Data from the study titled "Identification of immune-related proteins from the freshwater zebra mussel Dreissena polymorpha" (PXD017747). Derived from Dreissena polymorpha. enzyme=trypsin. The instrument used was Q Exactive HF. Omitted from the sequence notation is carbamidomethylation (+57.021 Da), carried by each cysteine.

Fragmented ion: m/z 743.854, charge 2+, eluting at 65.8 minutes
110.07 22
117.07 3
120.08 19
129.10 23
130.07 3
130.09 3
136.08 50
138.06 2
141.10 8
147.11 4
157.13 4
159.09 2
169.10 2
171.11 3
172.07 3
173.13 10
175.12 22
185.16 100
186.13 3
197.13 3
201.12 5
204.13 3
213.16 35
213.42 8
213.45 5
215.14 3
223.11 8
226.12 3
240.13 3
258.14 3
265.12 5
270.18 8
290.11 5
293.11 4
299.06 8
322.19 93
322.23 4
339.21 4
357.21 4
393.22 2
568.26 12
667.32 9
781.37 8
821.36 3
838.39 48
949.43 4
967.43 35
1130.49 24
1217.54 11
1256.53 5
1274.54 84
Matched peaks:
120.08  immonium F
136.08  immonium Y
171.11  IG internal
172.07  GN internal
175.12  y1
185.16  a2
213.16  b2
240.13  IGS-H2O internal
258.14  IGS internal
265.12  YE-CO internal
270.18  b3
293.11  YE internal
322.19  y2
339.21  b4-H2O
357.21  b4
568.26  y4
667.32  y5
781.37  y6
821.36  y7-NH3
838.39  y7
949.43  y8-H2O
967.43  y8
1130.49  y9
1217.54  y10
1256.53  y11-H2O
1274.54  y11
Proposed peptide: VIGSYEGNVMDFR
Assignment confidence: 0.99
Protein: Laminin G domain-containing protein (DPMN_064740, A0A9D4CDQ0); Protein positions: 169-181; Species: Dreissena polymorpha; Observed mass: 1485.693 Da; Residues the ladder does not order: V1-I2, M10-D11